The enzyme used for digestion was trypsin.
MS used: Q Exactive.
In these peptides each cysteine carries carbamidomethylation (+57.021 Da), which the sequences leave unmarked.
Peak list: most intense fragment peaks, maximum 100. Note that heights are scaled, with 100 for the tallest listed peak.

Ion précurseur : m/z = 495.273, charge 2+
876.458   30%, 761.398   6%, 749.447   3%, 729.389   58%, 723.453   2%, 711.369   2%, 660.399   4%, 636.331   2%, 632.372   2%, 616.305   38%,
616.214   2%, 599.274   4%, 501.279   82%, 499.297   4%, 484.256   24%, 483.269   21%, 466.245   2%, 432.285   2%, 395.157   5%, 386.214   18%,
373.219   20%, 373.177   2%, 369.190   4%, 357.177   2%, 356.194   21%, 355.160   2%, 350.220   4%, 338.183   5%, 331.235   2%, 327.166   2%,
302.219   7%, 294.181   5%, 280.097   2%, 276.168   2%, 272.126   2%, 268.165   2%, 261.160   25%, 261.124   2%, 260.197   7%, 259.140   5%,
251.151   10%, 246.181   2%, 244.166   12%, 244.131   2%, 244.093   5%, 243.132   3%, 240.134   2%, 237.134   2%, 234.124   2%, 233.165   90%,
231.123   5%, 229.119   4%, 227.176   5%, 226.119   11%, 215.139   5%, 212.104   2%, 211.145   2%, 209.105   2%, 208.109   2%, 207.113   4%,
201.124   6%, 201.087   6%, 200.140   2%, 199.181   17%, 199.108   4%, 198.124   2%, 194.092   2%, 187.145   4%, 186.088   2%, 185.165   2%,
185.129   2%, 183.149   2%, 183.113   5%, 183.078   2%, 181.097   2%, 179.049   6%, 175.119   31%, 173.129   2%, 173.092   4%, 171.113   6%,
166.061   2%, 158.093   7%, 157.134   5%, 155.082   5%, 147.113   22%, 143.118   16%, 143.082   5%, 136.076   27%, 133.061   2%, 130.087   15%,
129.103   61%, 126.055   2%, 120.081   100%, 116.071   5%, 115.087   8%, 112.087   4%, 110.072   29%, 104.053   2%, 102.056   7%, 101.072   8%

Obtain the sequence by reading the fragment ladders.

The precursor's neutral mass is 988.531 Da, given m/z 495.273 and charge 2+.

The y series goes from the C-terminus, and its starting value is water plus a proton (19.018):
y1 175.119: +156.101 = R
y2 276.168: +101.049 = T
y3 373.219: +97.051 = P
y4 501.279: +128.060 = Q
y5 616.305: +115.026 = D
y6 729.389: +113.084 = L/I
y7 876.458: +147.069 = F
Last y ion to whole peptide (MH+): 113.08 = L/I

Peptide match IFIDQPTR; calc. mass 988.534 Da. These steps cannot tell L from I.

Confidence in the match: 99%
Marked peaks:
101.072 → imm. Q
112.087 → imm. R-NH3
120.081 → imm. F
158.093 → y1-NH3
171.113 → internal PT-CO
175.119 → y1
181.097 → internal PT-H2O
198.124 → internal QP-CO
199.108 → internal PT
201.124 → internal ID-CO
226.119 → internal QP
229.119 → internal ID
233.165 → a2
244.093 → internal DQ
259.140 → y2-NH3
261.160 → b2
276.168 → y2
327.166 → internal QPT
356.194 → y3-NH3
357.177 → internal IDQ
373.219 → y3
483.269 → y4-H2O
484.256 → y4-NH3
501.279 → y4
599.274 → y5-NH3
616.305 → y5
729.389 → y6
876.458 → y7